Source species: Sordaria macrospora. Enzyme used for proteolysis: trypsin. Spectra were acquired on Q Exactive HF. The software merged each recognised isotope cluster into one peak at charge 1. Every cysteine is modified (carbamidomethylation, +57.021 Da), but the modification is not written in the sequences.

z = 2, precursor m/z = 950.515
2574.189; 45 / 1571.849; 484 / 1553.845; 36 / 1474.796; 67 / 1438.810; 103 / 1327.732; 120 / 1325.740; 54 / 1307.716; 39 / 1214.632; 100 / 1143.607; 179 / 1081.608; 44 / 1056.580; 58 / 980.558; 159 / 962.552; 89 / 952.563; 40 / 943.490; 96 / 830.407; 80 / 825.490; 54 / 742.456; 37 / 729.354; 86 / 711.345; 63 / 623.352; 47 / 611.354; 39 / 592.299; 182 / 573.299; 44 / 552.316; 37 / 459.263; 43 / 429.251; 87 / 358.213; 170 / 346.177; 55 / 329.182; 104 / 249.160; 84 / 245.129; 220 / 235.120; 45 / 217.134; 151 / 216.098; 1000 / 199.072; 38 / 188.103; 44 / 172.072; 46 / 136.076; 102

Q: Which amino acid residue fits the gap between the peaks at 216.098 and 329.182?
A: The observed gap, 113.084, agrees with the residue mass of leucine or isoleucine (L/I), 113.084.

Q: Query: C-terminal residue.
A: Aspartate, D.

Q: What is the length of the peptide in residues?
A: Its length is 17 residues.

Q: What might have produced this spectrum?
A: TNIPFLASLLTHPTFID (99%)

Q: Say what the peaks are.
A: 188.103 [a2], 199.072 [b2-NH3], 216.098 [b2], 217.134 [internal PF-CO], 235.120 [internal HP], 245.129 [internal PF], 329.182 [b3], 346.177 [internal PTF], 358.213 [internal IPF], 429.251 [internal PFLA], 459.263 [internal PTFI], 573.299 [b5], 592.299 [y5], 711.345 [y6-H2O], 729.354 [y6], 830.407 [y7], 943.490 [y8], 1056.580 [y9], 1143.607 [y10], 1327.732 [y12], 1474.796 [y13], 1553.845 [y14-H2O], 1571.849 [y14]

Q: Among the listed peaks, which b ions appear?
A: b2, b3 and b5.

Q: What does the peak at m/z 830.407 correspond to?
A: The peak at m/z 830.407 is the ion y7, which here means the last 7 residues (THPTFID), charge 1+.

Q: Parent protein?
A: Pyruvate carboxylase (SMACR_05967, A0A8S8ZUM7), residues 421 to 437.